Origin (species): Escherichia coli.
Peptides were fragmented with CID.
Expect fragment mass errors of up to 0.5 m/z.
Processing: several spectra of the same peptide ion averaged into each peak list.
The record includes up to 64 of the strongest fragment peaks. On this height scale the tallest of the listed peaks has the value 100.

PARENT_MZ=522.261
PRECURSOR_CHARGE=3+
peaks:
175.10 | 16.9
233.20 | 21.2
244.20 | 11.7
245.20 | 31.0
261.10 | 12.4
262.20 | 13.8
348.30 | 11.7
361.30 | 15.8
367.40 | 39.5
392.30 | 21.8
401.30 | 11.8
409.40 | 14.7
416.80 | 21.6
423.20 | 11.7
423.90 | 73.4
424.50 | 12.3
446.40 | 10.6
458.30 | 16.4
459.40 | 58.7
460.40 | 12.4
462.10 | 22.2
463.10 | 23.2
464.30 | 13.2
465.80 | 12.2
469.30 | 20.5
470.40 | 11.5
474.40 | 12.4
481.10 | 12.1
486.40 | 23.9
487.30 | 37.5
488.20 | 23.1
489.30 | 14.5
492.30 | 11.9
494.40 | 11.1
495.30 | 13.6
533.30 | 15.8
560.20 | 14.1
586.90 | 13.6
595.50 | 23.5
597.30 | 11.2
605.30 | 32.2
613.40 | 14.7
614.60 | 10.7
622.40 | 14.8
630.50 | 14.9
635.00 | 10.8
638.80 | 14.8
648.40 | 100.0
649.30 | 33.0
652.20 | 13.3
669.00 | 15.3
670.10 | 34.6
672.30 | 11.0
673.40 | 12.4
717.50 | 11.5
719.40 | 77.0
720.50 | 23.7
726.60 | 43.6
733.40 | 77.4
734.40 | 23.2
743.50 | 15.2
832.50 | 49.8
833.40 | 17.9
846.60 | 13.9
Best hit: M(+15.99)NVPFQLADSALDK
Conf.: 99%
PTMs: oxidation on M1; Formula: C68H109N17O23S; Monoisotopic mass: 1563.7603 Da; Intensity explained: 51%; Bonds covered: 9 of 13; Protein: Phosphoserine aminotransferase (serC, P23721); Residues whose order the peaks leave open: M1-V3, A11-L12, D13-K14
Fragment ions: 262.20 y2, 446.40 y4, 533.30 y5, 648.40 y6, 719.40 y7, 832.50 y8, 416.80 y8++, 481.10 y9++, 361.30 b3, 458.30 b4, 605.30 b5, 733.40 b6, 367.40 b6++, 423.90 b7++, 459.40 b8++, 244.20 y2-H2O or b2-H2O, 245.20 y2-NH3 or b2-NH3, 649.30 y6 isotope, 720.50 y7 isotope, 734.40 b6 isotope, 833.40 y8 isotope